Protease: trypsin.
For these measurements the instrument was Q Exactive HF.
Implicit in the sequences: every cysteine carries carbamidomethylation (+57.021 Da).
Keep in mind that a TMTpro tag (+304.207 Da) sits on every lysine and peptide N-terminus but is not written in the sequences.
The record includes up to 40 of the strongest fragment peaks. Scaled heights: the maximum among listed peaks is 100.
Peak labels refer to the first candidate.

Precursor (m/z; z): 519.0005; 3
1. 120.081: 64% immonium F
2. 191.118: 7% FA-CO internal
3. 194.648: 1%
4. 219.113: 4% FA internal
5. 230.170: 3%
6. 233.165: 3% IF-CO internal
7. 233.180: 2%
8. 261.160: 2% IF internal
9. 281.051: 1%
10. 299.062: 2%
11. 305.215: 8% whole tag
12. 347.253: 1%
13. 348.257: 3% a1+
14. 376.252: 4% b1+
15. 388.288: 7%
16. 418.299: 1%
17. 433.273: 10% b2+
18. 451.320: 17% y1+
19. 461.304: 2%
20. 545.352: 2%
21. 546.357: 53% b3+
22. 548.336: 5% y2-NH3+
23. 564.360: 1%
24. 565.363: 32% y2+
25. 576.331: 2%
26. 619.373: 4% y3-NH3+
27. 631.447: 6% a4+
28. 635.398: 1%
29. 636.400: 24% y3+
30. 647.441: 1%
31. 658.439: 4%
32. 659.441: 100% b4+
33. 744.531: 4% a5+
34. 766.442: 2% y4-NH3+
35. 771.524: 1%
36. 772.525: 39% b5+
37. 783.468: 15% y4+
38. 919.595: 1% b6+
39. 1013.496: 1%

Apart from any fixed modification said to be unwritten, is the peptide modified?
No, there is none to report.

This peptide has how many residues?
It contains 9 residues.

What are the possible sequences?
- AGLLIFANK, firm, 98%